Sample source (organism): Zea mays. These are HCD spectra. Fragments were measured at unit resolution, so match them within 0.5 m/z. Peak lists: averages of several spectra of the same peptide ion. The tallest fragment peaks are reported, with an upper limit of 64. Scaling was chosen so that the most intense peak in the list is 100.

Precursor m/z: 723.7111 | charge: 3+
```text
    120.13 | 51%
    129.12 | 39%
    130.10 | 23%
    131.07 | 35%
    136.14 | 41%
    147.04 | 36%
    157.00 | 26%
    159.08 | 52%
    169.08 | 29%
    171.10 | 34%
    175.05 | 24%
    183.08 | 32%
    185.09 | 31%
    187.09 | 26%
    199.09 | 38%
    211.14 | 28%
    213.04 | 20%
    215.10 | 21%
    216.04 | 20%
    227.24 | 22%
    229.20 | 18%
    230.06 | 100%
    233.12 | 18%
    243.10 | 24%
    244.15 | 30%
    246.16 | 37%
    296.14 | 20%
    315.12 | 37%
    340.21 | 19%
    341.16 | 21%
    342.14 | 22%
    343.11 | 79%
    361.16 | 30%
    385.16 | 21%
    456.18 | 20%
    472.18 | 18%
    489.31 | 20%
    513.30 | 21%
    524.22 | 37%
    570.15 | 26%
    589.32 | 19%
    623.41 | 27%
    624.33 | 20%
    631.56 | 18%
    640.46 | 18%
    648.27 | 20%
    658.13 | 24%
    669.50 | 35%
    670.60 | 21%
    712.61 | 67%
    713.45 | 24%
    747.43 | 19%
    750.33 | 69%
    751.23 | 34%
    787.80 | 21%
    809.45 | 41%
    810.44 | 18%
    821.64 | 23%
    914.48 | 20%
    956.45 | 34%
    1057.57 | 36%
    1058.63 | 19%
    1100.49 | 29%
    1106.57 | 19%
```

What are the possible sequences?
SAAIIGNTQQQTFSVVYDVK
Probability correct: 99%
Could also be: none in contention

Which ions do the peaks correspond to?
y(1) 147.04 | y(2) 246.16 | y(3) 361.16 | y(4) 524.22 | y(5) 623.41 | y(7) 809.45 | y(8) 956.45 | y(9) 1057.57 | b(2) 159.08 | b(3) 230.06 | b(4) 343.11 | b(5) 456.18 | b(6) 513.30 | y(1)-H2O 129.12 | y(11)-H2O++ 648.27 | a(2) 131.07 | imm F 120.13 | imm Y 136.14 | y(7) M+1 810.44 | y(9) M+1 1058.63

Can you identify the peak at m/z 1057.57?
Peak m/z 1057.57 -> y(9): the last 9 residues (TFSVVYDVK), charge 1+.

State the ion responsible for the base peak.
The peak at m/z 230.06 comes from b(3), that is, the first 3 residues (SAA), charge 1+.

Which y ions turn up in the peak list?
y1, y2, y3, y4, y5, y7, y8 and y9.

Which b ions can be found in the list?
b2, b3, b4, b5 and b6.